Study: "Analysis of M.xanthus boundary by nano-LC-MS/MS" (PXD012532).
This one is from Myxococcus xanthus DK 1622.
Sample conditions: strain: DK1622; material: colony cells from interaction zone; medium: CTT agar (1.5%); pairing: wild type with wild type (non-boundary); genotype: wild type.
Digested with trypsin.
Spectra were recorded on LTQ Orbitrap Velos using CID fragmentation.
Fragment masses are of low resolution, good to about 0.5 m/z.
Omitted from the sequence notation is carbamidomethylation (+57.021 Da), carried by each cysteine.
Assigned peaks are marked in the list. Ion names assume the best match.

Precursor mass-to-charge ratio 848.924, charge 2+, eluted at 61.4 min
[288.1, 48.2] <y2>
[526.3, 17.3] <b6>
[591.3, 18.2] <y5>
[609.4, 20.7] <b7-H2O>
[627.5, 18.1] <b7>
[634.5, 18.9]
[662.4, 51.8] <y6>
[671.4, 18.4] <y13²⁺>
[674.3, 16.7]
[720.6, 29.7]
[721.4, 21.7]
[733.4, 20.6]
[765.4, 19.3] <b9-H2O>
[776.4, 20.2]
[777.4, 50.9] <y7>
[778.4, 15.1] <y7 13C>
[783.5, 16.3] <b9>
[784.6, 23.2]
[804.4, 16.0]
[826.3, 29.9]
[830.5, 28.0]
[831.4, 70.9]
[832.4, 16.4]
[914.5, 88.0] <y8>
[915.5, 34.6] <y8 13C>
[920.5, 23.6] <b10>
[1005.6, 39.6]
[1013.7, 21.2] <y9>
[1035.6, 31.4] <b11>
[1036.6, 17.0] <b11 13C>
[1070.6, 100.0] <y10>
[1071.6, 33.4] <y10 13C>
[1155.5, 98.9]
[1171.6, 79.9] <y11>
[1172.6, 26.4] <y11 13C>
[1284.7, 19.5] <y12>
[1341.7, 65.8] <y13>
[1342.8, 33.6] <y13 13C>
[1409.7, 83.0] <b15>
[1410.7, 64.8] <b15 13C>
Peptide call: GAQVGLTGVHDAGMDLR, probability 0.99
Molecular formula: C70H117N23O24S
Calculated monoisotopic mass: 1695.8363 Da
Bonds covered: 10 of 16
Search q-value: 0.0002
Source protein: Lipoprotein (MXAN_0659, Q1DEJ6)
Location: 282-298
Taxon: Myxococcus xanthus
Residues the ladder does not order: G1-V4, G13-D15, L16-R17